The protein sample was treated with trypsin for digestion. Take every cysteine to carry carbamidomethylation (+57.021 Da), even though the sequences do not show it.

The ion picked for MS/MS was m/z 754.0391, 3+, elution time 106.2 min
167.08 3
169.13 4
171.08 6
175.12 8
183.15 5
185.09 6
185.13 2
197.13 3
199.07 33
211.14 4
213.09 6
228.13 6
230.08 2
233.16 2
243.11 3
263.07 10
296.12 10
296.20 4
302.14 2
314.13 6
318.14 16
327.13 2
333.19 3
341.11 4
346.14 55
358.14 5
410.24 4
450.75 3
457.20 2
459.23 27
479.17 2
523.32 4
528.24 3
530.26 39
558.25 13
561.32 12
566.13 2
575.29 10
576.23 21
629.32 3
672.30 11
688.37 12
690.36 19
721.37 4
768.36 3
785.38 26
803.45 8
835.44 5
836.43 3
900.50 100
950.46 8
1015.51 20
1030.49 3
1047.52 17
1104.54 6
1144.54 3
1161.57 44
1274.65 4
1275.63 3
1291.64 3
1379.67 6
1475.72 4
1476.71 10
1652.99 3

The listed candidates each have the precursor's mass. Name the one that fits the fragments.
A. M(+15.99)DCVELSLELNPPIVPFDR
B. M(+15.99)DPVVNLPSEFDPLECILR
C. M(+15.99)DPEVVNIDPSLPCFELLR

Choose B, M(+15.99)DPVVNLPSEFDPLECILR. Ion types: b and y; matched: 2 for A, 13 for B and 2 for C.

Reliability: 0.99
Matched peaks:
ion	m/z
y7	900.50
a5	530.26
b2-64	199.07
b7	785.38
internal PSEFD	576.23
y8	1015.51
y5	690.36
b5	558.25
y4	561.32
b6	672.30
b3-64	296.12
b2	263.07
y6	803.45
y1	175.12
internal PSE	314.13
internal PVVNL	523.32
internal PVVN	410.24
y12	1475.72
internal PVV	296.20
y10	1291.64
b7-17	768.36
y7^2+	450.75